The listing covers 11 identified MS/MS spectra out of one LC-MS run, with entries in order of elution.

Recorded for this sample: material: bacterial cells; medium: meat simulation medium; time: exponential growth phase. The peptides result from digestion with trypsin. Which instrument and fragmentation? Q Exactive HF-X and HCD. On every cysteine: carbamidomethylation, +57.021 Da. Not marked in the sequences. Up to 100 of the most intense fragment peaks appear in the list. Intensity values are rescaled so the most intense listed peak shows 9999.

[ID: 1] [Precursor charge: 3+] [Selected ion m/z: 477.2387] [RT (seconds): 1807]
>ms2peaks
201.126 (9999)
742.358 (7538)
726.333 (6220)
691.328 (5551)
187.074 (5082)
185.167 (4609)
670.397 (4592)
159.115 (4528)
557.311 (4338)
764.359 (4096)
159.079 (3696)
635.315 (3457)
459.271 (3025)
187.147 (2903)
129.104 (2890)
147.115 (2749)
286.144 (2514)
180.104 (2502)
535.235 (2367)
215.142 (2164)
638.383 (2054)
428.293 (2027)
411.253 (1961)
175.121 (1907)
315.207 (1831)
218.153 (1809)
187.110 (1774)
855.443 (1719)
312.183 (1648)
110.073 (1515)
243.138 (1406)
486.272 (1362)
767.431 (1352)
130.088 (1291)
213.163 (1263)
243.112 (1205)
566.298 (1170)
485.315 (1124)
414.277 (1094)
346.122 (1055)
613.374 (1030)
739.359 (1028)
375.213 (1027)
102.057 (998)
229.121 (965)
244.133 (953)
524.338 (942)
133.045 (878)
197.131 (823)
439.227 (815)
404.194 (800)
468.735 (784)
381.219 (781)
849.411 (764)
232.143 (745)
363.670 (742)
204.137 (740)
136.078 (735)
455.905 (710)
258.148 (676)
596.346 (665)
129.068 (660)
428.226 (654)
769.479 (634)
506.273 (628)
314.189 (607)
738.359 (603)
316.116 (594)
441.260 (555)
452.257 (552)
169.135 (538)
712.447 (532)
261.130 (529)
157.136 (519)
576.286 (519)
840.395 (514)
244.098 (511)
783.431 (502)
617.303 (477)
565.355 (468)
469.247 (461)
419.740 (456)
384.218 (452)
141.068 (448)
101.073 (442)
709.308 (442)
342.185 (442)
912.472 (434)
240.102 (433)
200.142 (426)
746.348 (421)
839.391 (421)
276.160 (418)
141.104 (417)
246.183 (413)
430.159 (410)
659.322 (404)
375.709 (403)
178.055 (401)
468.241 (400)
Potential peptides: {"LM(ox)EQESMHPIAK": "almost certain, 99%"}
Molecular formula: C60H100N16O20S2 | Precursor error: +14.1 ppm | Matched intensity: 18% | Stretches of unproven order: L1-M2, E3-Q4, S6-M7, P9-I10
Fragment annotation: 101.07 (imm Q) | 102.06 (imm E) | 110.07 (imm H) | 129.10 (y1-H2O) | 130.09 (y1-NH3) | 147.12 (y1) | 197.13 (b2-CH4SO) | 200.14 (y2-H2O) | 201.13 (y2-NH3) | 218.15 (y2) | 261.13 (b2) | 428.29 (y4) | 455.91 (p-CH4SO 3+) | 565.36 (y5) | 576.29 (y10-H2O 2+) | 783.43 (y7) | 912.47 (y8)
Likely interfering peptide: AGNVQAPIGK (2+, m/z 477.78): 129.07 (b2) | 204.14 (y2) | 243.11 (b3) | 414.28 (y4) | 485.32 (y5) | 613.37 (y6) | 712.45 (y7)

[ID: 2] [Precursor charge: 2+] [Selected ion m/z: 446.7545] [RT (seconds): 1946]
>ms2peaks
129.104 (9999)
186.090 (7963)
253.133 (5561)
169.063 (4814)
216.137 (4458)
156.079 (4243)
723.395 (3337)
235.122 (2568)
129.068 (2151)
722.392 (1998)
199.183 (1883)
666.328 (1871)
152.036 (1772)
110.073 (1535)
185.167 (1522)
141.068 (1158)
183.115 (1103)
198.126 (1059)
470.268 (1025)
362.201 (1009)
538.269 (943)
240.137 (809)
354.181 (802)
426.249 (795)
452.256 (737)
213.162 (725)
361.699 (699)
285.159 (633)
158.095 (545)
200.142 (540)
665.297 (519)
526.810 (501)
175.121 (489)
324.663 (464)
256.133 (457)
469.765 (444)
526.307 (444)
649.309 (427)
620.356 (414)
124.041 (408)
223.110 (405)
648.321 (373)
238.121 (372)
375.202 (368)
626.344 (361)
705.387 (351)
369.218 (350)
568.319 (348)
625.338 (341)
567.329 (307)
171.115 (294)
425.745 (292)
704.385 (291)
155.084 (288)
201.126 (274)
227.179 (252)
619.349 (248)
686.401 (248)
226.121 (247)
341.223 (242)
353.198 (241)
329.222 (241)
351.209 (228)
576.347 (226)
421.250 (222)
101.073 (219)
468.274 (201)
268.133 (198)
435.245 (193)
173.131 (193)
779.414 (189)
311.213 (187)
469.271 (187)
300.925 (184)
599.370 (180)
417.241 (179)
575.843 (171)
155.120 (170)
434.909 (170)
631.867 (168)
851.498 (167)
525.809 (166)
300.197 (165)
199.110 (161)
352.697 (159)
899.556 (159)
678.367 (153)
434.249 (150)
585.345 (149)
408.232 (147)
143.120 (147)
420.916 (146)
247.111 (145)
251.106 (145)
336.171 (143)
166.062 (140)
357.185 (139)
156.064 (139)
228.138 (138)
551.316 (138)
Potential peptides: {"LIQYAER": "highly likely, 90%"}
Molecular formula: C40H65N11O12 | Precursor error: +14.6 ppm | Matched intensity: 9% | Stretches of unproven order: A5-E6
Fragment annotation: 101.07 (imm Q) | 158.10 (y1-NH3) | 175.12 (y1) | 199.18 (a2) | 227.18 (b2) | 324.66 (y5-H2O 2+) | 375.20 (y3) | 538.27 (y4) | 648.32 (y5-H2O) | 666.33 (y5) | 779.41 (y6)

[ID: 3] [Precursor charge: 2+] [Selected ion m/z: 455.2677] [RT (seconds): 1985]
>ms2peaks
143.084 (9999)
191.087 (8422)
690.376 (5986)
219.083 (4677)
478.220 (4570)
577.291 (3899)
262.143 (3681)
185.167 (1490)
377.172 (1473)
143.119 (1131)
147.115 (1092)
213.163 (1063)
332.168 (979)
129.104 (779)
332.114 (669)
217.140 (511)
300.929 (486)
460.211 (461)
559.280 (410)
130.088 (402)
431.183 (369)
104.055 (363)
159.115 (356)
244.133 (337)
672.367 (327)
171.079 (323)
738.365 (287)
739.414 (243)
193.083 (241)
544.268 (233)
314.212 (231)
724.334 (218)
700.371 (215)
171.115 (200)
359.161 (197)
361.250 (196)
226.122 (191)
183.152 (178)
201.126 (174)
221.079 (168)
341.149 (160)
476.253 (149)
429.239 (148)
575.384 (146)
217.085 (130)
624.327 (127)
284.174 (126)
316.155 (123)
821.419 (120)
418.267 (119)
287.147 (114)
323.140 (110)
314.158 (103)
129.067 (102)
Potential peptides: {"GLNEVLHK": "highly likely, 85%"}
Molecular formula: C40H68N12O12 | Precursor error: +14.1 ppm | Matched intensity: 5% | Stretches of unproven order: G1-L2, N3-L6
Fragment annotation: 130.09 (y1-NH3) | 143.12 (a2) | 147.12 (y1) | 171.12 (b2) | 284.17 (y2) | 739.41 (y6)

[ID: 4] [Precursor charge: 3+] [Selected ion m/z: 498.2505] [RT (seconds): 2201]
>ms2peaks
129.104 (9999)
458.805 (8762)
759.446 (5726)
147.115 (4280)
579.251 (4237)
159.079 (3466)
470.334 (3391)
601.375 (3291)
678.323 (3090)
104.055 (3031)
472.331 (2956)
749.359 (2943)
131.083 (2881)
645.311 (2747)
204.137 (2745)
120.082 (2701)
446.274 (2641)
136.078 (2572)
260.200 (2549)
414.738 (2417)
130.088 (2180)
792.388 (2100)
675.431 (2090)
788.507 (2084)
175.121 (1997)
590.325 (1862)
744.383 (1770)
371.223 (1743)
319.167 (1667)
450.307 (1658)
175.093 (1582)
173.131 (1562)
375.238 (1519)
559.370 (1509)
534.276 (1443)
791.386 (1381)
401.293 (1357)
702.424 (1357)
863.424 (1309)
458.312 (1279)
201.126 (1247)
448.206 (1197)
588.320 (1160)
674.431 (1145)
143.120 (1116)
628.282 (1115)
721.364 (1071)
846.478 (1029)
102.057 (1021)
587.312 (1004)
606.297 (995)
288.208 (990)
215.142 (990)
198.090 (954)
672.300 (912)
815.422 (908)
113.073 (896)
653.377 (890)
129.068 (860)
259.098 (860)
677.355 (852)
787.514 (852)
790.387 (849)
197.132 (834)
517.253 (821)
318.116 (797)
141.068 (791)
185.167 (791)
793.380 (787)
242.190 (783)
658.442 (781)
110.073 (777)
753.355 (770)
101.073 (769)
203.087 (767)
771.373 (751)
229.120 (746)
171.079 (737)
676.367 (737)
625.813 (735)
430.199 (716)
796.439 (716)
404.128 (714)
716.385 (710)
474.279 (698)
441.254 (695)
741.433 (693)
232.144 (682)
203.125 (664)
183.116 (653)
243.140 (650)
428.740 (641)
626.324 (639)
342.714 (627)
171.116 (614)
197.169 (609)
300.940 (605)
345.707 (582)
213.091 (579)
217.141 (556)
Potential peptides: {"KICDQVAVMEDGK": "almost certain, 99%"}
Molecular formula: C61H105N17O22S2 | Precursor error: +15.7 ppm | Matched intensity: 30% | Stretches of unproven order: K1-I2, C3-D4
Fragment annotation: 101.07 (imm Q) | 102.06 (imm E) | 104.06 (imm M) | 129.10 (y1-H2O) | 130.09 (y1-NH3) | 147.12 (y1) | 204.14 (y2) | 242.19 (b2) | 319.17 (y3) | 404.13 (internal CDQ) | 430.20 (y4-H2O) | 448.21 (y4) | 517.25 (b4) | 579.25 (y5) | 628.28 (b5-NH3) | 645.31 (b5) | 678.32 (y6) | 716.39 (a6) | 744.38 (b6) | 749.36 (y7) | 815.42 (b7)
Likely interfering peptide: KNEGDQVMGSLEGK (3+, m/z 497.91): 590.33 (y6) | 672.30 (b6) | 721.36 (y7) | 771.37 (b7)

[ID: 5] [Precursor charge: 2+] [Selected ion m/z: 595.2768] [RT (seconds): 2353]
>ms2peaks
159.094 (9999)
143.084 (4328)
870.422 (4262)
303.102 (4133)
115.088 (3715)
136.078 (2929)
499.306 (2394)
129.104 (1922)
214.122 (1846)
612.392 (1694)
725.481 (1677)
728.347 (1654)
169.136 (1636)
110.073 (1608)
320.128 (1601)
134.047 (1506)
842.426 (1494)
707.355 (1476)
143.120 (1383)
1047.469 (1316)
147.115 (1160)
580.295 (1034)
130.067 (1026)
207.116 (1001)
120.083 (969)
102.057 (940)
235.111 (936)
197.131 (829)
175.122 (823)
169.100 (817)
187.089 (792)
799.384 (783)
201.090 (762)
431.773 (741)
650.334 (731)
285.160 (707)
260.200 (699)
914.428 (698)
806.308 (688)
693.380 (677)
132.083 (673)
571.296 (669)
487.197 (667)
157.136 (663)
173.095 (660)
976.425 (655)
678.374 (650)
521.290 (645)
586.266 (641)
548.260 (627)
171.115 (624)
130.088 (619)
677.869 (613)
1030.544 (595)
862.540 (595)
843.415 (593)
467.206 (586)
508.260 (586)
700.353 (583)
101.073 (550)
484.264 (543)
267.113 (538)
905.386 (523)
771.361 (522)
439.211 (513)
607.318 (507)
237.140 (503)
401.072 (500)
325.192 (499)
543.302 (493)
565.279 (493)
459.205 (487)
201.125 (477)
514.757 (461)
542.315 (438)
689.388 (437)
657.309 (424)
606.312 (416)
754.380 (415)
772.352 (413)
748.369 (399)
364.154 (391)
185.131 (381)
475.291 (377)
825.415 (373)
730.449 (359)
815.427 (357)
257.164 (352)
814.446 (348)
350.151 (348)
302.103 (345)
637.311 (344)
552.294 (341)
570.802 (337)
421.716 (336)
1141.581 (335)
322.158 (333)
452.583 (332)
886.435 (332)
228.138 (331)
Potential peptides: {"AAAAVHEGYWD": "almost certain, 99%"}
Molecular formula: C54H72N14O17 | Precursor error: +16.0 ppm | Matched intensity: 43% | Stretches of unproven order: V5-H6
Fragment annotation: 102.06 (imm E) | 110.07 (imm H) | 115.09 (a2) | 134.05 (y1) | 136.08 (imm Y) | 143.08 (b2) | 159.09 (imm W) | 214.12 (b3) | 257.16 (a4) | 285.16 (b4) | 320.13 (y2) | 487.20 (internal HEGY) | 521.29 (b6) | 586.27 (p-H2O 2+) | 650.33 (b7) | 707.36 (b8) | 842.43 (a9) | 870.42 (b9) | 905.39 (y7) | 976.43 (y8) | 1047.47 (y9)

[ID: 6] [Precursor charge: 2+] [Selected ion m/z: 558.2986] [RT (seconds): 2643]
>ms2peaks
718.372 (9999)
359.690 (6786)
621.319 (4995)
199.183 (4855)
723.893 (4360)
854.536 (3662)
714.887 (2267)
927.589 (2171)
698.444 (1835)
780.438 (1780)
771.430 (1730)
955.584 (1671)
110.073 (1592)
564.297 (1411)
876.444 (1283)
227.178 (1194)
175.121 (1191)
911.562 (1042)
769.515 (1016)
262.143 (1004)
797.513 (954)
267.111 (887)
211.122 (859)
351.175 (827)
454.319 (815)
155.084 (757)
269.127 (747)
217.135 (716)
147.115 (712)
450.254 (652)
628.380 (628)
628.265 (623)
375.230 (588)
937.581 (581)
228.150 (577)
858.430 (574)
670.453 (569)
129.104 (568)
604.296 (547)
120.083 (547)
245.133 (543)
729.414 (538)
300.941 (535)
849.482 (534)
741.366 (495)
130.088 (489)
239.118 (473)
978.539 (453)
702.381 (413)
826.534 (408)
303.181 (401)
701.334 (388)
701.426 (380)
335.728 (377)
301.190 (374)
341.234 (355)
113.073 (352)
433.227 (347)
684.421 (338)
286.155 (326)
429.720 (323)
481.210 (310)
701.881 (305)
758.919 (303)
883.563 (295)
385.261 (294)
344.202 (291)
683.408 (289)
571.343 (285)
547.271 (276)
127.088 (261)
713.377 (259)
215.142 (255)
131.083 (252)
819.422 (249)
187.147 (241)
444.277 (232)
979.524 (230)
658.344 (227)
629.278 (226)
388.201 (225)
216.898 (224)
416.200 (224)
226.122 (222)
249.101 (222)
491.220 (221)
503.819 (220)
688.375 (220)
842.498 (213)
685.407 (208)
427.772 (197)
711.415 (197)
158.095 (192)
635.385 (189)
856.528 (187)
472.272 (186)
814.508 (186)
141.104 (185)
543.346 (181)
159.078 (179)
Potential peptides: {"HEVDFILDK": "highly likely, 90%"}
Molecular formula: C51H78N12O16 | Precursor error: +15.0 ppm | Matched intensity: 10% | Stretches of unproven order: H1-E2, V3-D4, F5-I6
Fragment annotation: 110.07 (imm H) | 120.08 (imm F) | 129.10 (y1-H2O) | 130.09 (y1-NH3) | 147.12 (y1) | 239.12 (a2) | 249.10 (b2-H2O) | 262.14 (y2) | 267.11 (b2) | 375.23 (y3) | 481.21 (b4) | 635.39 (y5) | 741.37 (b6) | 849.48 (y7)
Likely interfering peptide: IIARPFVGTPGNFQR (3+, m/z 558.32): 175.12 (y1) | 227.18 (b2) | 303.18 (y2) | 450.25 (y3) | 454.32 (b4) | 564.30 (y4) | 621.32 (y5) | 698.44 (b6) | 718.37 (y6) | 797.51 (b7) | 819.42 (y7) | 854.54 (b8) | 876.44 (y8) | 955.58 (b9)

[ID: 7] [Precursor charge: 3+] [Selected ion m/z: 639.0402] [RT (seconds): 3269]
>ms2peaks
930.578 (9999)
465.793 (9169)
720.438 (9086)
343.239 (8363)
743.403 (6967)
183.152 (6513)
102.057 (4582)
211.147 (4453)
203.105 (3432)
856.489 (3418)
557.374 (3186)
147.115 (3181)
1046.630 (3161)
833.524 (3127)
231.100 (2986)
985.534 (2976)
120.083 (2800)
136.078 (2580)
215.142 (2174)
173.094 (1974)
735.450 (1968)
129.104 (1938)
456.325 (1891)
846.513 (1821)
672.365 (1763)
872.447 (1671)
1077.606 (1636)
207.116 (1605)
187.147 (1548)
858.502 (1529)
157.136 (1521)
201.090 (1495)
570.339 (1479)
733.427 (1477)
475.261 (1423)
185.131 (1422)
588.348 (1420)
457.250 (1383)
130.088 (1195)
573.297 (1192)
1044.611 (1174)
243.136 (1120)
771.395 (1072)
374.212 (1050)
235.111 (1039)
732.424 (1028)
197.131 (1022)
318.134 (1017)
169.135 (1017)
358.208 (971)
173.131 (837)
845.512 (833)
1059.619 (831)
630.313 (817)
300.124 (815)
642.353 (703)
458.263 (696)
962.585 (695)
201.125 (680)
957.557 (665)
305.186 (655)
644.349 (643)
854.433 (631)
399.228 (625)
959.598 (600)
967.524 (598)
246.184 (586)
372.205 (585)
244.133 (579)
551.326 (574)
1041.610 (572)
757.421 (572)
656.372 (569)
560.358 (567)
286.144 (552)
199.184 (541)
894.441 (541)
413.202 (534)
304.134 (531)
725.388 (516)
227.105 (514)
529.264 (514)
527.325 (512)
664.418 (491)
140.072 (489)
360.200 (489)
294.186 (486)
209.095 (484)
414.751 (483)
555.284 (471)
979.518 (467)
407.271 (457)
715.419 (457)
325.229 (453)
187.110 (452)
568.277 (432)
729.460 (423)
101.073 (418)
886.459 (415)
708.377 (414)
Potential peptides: {"ITDKDVALEPLYTLPVK": "almost certain, 99%"}
Molecular formula: C89H147N19O27 | Precursor error: +14.3 ppm | Matched intensity: 65% | Stretches of unproven order: I1-T2, D3-K4
Fragment annotation: 102.06 (imm E) | 129.10 (y1-H2O) | 130.09 (y1-NH3) | 136.08 (imm Y) | 147.12 (y1) | 157.14 (internal AL-CO) | 183.15 (internal PL-CO) | 185.13 (internal AL) | 187.15 (a2) | 197.13 (b2-H2O) | 209.10 (internal EP-H2O) | 211.15 (internal PL) | 215.14 (b2) | 227.11 (internal EP) | 243.14 (internal LE) | 244.13 (internal DK) | 246.18 (y2) | 286.14 (internal DVA) | 325.23 (y3-H2O) | 343.24 (y3) | 372.21 (b7 2+) | 374.21 (internal PLY) | 399.23 (internal DVAL) | 456.33 (y4) | 458.26 (b4) | 465.79 (y8 2+) | 475.26 (internal PLYT) | 555.28 (b5-H2O) | 557.37 (y5) | 573.30 (b5) | 588.35 (internal PLYTL) | 672.37 (b6) | 720.44 (y6) | 725.39 (b7-H2O) | 743.40 (b7) | 833.52 (y7) | 856.49 (b8) | 930.58 (y8) | 967.52 (b9-H2O) | 985.53 (b9) | 1041.61 (y9-H2O) | 1059.62 (y9)

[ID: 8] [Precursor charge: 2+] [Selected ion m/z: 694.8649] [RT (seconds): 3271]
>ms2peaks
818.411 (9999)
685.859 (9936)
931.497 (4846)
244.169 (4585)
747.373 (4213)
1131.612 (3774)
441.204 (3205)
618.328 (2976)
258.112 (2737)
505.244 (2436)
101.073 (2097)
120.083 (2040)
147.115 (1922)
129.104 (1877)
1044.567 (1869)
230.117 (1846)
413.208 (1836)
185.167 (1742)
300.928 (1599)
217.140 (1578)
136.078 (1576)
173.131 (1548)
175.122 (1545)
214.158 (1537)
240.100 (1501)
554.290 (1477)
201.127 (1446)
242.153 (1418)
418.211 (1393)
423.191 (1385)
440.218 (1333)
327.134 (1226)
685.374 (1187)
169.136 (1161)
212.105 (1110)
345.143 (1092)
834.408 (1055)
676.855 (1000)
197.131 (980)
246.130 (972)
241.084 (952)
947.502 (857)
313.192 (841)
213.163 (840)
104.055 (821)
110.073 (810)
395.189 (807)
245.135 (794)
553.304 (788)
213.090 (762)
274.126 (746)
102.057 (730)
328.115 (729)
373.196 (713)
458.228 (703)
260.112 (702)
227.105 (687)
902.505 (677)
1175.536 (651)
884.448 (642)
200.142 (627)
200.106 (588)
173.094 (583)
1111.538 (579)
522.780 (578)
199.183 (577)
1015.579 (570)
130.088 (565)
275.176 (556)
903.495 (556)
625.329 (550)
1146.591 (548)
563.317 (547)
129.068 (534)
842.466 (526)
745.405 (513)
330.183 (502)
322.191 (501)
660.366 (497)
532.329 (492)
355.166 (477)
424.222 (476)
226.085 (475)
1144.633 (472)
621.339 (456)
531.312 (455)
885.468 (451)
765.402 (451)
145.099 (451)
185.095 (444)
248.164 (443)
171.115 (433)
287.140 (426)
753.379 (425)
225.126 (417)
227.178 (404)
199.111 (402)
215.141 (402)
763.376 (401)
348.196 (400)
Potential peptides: {"QESLLAELSGGER": "almost certain, 99%"}
Molecular formula: C57H97N17O23 | Precursor error: +15.1 ppm | Matched intensity: 54% | Stretches of unproven order: Q1-E2, G10-E12
Fragment annotation: 101.07 (a1) | 102.06 (imm E) | 173.13 (internal SL-CO) | 175.12 (y1) | 199.18 (internal LL-CO) | 201.13 (internal SL) | 227.18 (internal LL) | 230.12 (a2) | 240.10 (b2-H2O) | 241.08 (b2-NH3) | 258.11 (b2) | 287.14 (y2-NH3) | 327.13 (b3-H2O) | 328.12 (b3-NH3) | 345.14 (b3) | 418.21 (y4) | 440.22 (b4-H2O) | 441.20 (b4-NH3) | 458.23 (b4) | 505.24 (y5) | 553.30 (b5-H2O) | 554.29 (b5-NH3) | 618.33 (y6) | 625.33 (b6-NH3) | 685.86 (p-H2O 2+) | 747.37 (y7) | 753.38 (b7-H2O) | 818.41 (y8) | 931.50 (y9) | 1044.57 (y10) | 1131.61 (y11)
Likely interfering peptide: QLAQIADLMEAGK (2+, m/z 694.38): 147.12 (y1) | 242.15 (b2) | 275.18 (y3) | 313.19 (b3) | 763.38 (y7) | 834.41 (y8) | 947.50 (y9) | 1146.59 (y11)

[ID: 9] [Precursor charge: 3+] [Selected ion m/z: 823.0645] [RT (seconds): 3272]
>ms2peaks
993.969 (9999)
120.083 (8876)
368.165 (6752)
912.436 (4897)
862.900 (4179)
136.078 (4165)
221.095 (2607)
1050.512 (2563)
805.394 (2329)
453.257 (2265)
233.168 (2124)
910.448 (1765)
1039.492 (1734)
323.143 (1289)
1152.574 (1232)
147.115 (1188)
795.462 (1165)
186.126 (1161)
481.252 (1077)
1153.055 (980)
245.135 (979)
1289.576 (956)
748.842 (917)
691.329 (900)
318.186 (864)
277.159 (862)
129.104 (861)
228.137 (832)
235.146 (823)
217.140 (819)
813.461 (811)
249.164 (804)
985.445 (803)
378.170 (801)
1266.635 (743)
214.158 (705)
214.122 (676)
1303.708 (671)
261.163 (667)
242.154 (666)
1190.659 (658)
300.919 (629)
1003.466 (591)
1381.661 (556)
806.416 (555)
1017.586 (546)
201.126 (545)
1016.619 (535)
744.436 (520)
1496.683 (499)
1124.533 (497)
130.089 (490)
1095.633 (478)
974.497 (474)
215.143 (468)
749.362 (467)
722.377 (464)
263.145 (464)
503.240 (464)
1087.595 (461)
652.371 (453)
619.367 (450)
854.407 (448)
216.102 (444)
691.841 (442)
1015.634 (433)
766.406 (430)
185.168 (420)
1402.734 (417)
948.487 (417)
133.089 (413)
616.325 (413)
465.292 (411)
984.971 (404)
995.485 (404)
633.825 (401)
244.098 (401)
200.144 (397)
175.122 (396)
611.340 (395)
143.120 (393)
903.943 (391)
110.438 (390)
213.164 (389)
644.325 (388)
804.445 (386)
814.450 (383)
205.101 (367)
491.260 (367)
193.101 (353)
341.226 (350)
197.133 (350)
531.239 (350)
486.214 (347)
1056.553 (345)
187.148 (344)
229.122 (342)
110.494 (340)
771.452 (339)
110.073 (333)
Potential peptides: {"YGFIYVDLDDNIEGSGNRYEK": "almost certain, 99%"}
Molecular formula: C110H159N27O38 | Precursor error: +15.3 ppm | Matched intensity: 69% | Stretches of unproven order: Y1-G2, G14-E20
Fragment annotation: 120.08 (imm F) | 129.10 (y1-H2O) | 130.09 (y1-NH3) | 136.08 (imm Y) | 147.12 (y1) | 193.10 (a2) | 200.14 (internal NI-CO) | 201.13 (internal DL-CO) | 205.10 (internal GF) | 221.10 (b2) | 228.14 (internal NI) | 229.12 (internal DL) | 233.17 (internal FI-CO) | 235.15 (internal YV-CO) | 249.16 (internal IY-CO) | 261.16 (internal FI) | 263.15 (internal YV) | 277.16 (internal IY) | 318.19 (internal GFI) | 368.17 (b3) | 378.17 (internal YVD) | 453.26 (a4) | 481.25 (b4) | 491.26 (internal IYVD) | 691.33 (y12 2+) | 748.84 (y13 2+) | 749.36 (y6-NH3) | 805.39 (y14 2+) | 862.90 (y15 2+) | 910.45 (y8) | 912.44 (y16 2+) | 984.97 (y17-H2O 2+) | 993.97 (y17 2+) | 1039.49 (y9) | 1050.51 (y18 2+) | 1152.57 (y10) | 1266.64 (y11) | 1381.66 (y12) | 1496.68 (y13)

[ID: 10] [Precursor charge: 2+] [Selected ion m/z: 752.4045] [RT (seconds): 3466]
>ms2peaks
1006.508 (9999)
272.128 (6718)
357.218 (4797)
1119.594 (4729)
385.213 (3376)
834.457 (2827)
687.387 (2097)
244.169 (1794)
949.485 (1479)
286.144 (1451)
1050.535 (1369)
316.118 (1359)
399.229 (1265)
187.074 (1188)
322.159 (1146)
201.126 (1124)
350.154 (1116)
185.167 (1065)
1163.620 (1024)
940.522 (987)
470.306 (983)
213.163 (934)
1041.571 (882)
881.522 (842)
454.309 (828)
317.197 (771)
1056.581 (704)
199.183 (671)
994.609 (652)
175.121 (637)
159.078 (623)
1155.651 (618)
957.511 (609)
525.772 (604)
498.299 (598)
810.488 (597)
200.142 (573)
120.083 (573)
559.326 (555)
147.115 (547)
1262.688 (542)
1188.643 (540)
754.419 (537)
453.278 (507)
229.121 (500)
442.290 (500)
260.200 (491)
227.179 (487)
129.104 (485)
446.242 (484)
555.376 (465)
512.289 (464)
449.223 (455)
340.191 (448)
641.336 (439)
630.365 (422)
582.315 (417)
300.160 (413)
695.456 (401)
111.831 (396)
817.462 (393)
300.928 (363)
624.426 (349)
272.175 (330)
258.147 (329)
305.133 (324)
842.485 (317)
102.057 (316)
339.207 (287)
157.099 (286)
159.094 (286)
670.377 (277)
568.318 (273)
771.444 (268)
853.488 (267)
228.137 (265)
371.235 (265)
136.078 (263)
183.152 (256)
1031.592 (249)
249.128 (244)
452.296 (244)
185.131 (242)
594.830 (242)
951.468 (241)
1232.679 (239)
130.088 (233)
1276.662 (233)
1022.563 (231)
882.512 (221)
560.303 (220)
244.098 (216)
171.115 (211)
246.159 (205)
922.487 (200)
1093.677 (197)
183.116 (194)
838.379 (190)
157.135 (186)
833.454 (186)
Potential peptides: {"VGDIIGDFGALEAAR": "almost certain, 99%"}
Molecular formula: C66H106N18O22 | Precursor error: +14.3 ppm | Matched intensity: 58% | Stretches of unproven order: V1-G2
Fragment annotation: 102.06 (imm E) | 120.08 (imm F) | 129.10 (a2) | 157.10 (b2) | 157.14 (internal AL-CO) | 171.12 (internal IG) | 175.12 (y1) | 185.13 (internal AL) | 199.18 (internal II-CO) | 201.13 (internal DI-CO) | 227.18 (internal II) | 229.12 (internal DI) | 246.16 (y2) | 272.13 (b3) | 286.14 (internal GDI) | 317.20 (y3) | 357.22 (a4) | 385.21 (b4) | 399.23 (internal GDII) | 446.24 (y4) | 470.31 (a5) | 498.30 (b5) | 559.33 (y5) | 560.30 (y11 2+) | 630.37 (y6) | 687.39 (y7) | 834.46 (y8) | 949.49 (y9) | 1006.51 (y10) | 1119.59 (y11) | 1232.68 (y12)
Likely interfering peptide: WYVVDATDIPLGR (2+, m/z 752.90): 350.15 (b2) | 449.22 (b3) | 771.44 (y7) | 842.49 (y8) | 957.51 (y9) | 1056.58 (y10) | 1155.65 (y11)

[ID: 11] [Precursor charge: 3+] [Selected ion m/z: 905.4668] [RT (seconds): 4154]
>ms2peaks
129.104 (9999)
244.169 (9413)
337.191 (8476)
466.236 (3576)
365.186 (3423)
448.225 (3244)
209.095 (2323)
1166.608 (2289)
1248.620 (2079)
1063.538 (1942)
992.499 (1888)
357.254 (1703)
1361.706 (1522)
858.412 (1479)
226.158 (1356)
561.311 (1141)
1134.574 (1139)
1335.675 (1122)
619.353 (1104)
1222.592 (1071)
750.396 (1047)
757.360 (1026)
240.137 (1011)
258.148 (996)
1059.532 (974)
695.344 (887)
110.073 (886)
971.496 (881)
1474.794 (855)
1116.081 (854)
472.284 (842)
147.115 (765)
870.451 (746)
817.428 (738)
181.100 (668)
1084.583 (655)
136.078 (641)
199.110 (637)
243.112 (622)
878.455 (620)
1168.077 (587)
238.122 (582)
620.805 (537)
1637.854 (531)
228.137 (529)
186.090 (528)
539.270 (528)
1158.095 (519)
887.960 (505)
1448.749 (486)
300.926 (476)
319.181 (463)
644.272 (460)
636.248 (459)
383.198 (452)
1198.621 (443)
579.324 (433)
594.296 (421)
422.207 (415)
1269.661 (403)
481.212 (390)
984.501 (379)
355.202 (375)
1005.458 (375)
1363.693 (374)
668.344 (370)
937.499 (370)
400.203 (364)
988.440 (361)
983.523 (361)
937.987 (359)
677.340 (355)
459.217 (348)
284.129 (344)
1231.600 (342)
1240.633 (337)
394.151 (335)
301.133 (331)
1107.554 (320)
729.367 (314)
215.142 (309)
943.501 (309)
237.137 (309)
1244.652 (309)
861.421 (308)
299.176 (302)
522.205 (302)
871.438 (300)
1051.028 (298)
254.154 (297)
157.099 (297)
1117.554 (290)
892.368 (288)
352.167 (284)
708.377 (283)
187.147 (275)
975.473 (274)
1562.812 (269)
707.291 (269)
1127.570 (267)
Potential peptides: {"EPGVTLEDVHYILNAANQMFDIPK": "almost certain, 99%"}
Molecular formula: C122H188N30O38S | Precursor error: +13.4 ppm | Matched intensity: 71% | Stretches of unproven order: E1-P2, E7-D8
Fragment annotation: 110.07 (imm H) | 129.10 (y1-H2O) | 136.08 (imm Y) | 147.12 (y1) | 157.10 (internal GV) | 186.09 (internal NA) | 187.15 (internal TL-CO) | 199.11 (a2) | 209.10 (b2-H2O) | 215.14 (internal TL) | 226.16 (y2-H2O) | 228.14 (internal LN) | 237.14 (internal VH) | 240.14 (internal GVT-H2O) | 243.11 (internal NQ) | 244.17 (y2) | 254.15 (internal PGV) | 258.15 (internal GVT) | 284.13 (b3) | 299.18 (internal LNA) | 301.13 (internal HY) | 352.17 (internal DVH) | 355.20 (a4) | 357.25 (y3) | 365.19 (b4-H2O) | 383.20 (b4) | 394.15 (internal MFD) | 400.20 (internal VHY) | 459.22 (internal TLED) | 466.24 (b5-H2O) | 472.28 (y4) | 481.21 (internal EDVH) | 522.21 (internal QMFD) | 539.27 (b10 2+) | 579.32 (b6-H2O) | 619.35 (y5) | 620.81 (b11 2+) | 668.34 (b12-H2O 2+) | 677.34 (b12 2+) | 750.40 (y6) | 817.43 (b15-H2O 2+) | 861.42 (y7-NH3) | 878.46 (y7) | 887.96 (y15 2+) | 937.50 (y16 2+) | 975.47 (y8-NH3) | 992.50 (y8) | 1051.03 (y18-NH3 2+) | 1059.53 (y18 2+) | 1063.54 (y9) | 1107.55 (y19-NH3 2+) | 1116.08 (y19 2+) | 1117.55 (y10-NH3) | 1134.57 (y10) | 1158.10 (y20-NH3 2+) | 1166.61 (y20 2+) | 1222.59 (b11-H2O) | 1231.60 (y11-NH3) | 1244.65 (y22 2+) | 1248.62 (y11) | 1335.68 (b12-H2O) | 1361.71 (y12) | 1448.75 (b13-H2O) | 1474.79 (y13) | 1562.81 (b14-H2O) | 1637.85 (y14)